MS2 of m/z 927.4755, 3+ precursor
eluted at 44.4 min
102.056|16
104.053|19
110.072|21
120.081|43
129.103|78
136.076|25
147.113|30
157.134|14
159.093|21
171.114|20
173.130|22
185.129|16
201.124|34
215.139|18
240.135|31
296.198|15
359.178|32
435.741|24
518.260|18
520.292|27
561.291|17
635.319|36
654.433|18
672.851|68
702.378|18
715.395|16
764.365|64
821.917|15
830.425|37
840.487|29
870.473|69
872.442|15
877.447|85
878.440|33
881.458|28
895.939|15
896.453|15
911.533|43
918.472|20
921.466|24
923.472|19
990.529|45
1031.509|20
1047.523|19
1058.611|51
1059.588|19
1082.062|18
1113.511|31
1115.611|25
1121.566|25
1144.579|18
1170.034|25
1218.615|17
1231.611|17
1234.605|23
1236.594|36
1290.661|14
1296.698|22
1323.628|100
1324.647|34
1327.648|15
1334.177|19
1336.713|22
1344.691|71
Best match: ISIAIRADAFGNDISDMLIEDMNKK
How sure: 99%
PTMs: none | Molecular formula: C119H198N32O40S2 | Calculated monoisotopic mass: 2779.3885 Da | Precursor error: +5.8 ppm | Share of listed intensity explained: 62% | Backbone bonds with an ion: 17 of 24 | Protein's organism: Methanococcus maripaludis
What each peak is:
147.113: y1
520.292: y4
635.319: y5
764.365: y6
877.447: y7
990.529: y8
1121.566: y9
561.291: y9++
1236.594: y10
1323.628: y11
1290.661: y23++
1334.177: y24++
201.124: b2
654.433: b6
840.487: b8
911.533: b9
1058.611: b10
1115.611: b11
1344.691: b13
672.851: b13++
830.425: b16++
895.939: b17++
129.103: y1-H2O
296.198: b3-H2O
1327.648: b13-NH3
821.917: b16-NH3++
173.130: a2
921.466: prec-H2O+++
157.134: internal IA-CO
185.129: internal IA
102.056: immonium E
104.053: immonium M
120.081: immonium F

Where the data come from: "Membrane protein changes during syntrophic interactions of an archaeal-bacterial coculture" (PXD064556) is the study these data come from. Species in the dataset: Nitratidesulfovibrio vulgaris str. Hildenborough and Methanococcus maripaludis S2. The proteins had been digested by trypsin. Precursors were fragmented using HCD; instrument: Orbitrap Exploris 480.